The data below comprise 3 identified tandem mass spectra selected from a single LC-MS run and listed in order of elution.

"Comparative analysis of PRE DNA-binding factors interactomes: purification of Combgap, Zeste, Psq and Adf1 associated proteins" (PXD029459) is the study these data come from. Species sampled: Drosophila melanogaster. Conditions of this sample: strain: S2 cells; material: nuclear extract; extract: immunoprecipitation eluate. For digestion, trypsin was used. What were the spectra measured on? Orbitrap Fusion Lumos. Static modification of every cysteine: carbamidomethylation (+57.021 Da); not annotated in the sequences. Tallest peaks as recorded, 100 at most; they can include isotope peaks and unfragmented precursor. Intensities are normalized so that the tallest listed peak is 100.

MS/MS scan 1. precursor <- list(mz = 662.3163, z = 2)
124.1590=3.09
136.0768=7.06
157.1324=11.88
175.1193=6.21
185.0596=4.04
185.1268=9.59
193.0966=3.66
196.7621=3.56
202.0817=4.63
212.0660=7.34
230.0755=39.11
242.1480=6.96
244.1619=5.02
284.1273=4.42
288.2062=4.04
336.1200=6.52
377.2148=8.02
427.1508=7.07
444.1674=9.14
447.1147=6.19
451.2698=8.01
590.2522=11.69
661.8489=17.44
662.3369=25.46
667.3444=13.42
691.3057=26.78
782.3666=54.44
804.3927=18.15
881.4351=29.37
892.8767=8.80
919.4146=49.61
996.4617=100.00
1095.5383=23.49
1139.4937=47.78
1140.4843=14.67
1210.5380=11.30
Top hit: LAGYDLTADCPK
Certainty: 0.99
Next best: none
Fragment ions:
136.08 → immonium Y
157.13 → a2
185.13 → b2
242.15 → b3
244.16 → y2
590.25 → y5
691.31 → y6
804.39 → y7
919.41 → y8
1139.49 → y10
1210.54 → y11
Probably mixed in: DNVDVDTDYIR, charge 2, m/z 662.80; its peaks: y1 175.12, b2 230.08, b4 444.17, y6 782.37, y7 881.44, y8 996.46

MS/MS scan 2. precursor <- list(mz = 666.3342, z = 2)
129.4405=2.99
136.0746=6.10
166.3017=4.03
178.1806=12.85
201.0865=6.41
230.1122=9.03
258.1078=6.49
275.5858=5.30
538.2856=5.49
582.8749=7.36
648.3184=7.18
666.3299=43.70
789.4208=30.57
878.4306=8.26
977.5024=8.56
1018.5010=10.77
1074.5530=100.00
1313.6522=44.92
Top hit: QEPTSPFEQLR
Certainty: 0.90
Next best: none
Fragment ions:
230.11 → a2
258.11 → b2
666.33 → parent++
789.42 → y6
977.50 → y8
1074.55 → y9

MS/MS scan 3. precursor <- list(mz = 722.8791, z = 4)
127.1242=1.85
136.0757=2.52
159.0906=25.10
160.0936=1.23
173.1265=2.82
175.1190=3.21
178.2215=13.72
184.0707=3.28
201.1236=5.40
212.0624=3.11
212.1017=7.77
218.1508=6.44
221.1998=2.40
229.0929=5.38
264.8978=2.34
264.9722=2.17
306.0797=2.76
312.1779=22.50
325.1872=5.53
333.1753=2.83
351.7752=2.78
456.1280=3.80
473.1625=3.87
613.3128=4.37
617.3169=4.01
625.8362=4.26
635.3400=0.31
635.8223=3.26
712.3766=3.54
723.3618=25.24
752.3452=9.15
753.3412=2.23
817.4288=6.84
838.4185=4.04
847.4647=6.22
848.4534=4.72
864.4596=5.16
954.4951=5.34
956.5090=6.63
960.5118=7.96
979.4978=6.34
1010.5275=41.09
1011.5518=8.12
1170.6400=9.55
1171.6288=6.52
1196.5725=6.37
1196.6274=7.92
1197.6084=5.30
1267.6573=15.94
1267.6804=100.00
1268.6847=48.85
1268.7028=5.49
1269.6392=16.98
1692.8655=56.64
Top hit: KPPPTIDNFWPNIVSEVHSIGQVDAK
Certainty: 0.90
Next best: none
Fragment ions:
159.09 → immonium W
160.09 → immonium W 13C
201.12 → y2-NH3
218.15 → y2
325.19 → internal PNI
333.18 → y3
617.32 → y6
817.43 → y8
838.42 → y16-NH3++
954.50 → y9
1010.53 → b9
1196.63 → b10
1269.64 → y12
1692.87 → y16